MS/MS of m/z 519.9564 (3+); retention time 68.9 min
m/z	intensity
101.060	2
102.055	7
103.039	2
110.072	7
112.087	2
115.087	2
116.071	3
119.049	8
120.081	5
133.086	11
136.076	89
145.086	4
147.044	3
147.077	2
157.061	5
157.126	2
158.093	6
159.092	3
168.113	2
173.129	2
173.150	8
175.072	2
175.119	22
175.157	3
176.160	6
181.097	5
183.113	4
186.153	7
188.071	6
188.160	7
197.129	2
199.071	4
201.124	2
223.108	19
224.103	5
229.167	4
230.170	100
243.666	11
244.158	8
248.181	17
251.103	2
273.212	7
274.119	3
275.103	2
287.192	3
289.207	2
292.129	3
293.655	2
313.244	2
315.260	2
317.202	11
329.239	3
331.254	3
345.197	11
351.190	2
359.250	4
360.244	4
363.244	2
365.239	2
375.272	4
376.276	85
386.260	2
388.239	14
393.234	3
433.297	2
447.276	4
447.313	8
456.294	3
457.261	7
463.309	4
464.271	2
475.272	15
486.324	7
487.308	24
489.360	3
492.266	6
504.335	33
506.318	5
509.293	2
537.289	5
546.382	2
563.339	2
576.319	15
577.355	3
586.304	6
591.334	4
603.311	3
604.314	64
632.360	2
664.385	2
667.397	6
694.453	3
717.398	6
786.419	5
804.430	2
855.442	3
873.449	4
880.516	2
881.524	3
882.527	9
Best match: [TMT6plex]-SASELSSYQK[TMT6plex] (prob. 99%)
Chemical formula: C62[13C]8H114N14[15N]2O23
Calculated mass: 1556.8452 Da
Explained intensity: 65%
Backbone bonds with an ion: 9 of 9
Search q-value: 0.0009
Source protein: Proteasome alpha-type subunits domain-containing protein (EMIHUDRAFT_218177, R1BEA8)
Species: Emiliania huxleyi
Precursor neutral mass: 1556.847 Da
Order not fixed by the main ion series: none
Explained peaks:
y1	376.276
y2	504.335
y3	667.397
b1	317.202
b2	388.239
b3	475.272
b4	604.314
b5	717.398
b6	804.430
y1-NH3	359.250
y2-H2O	486.324
y2-NH3	487.308
y2-NH3++	244.158
b3-H2O	457.261
b4-H2O	586.304
b6-H2O	786.419
b7-H2O	873.449
a1	289.207
a2	360.244
a3	447.276
a4	576.319
SS-CO internal	147.077
SS-H2O internal	157.061
LS-CO internal	173.129
SS internal	175.072
LS-H2O internal	183.113
LS internal	201.124
SY-CO internal	223.108
SY internal	251.103
YQ internal	292.129
imm(E)	102.055
imm(Y)	136.076
intact tag	230.170

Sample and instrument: Derived from Emiliania huxleyi. Cells sonicated in SDS buffer, FASP/on-filter tryptic digest, TMT labelling, C18 desalting; nanoLC (EASY-nLC 1000, C18, 4 h gradient) on Q Exactive HF. Proteolysis was carried out with trypsin. The measurements used Q Exactive HF as the mass spectrometer and HCD for fragmentation.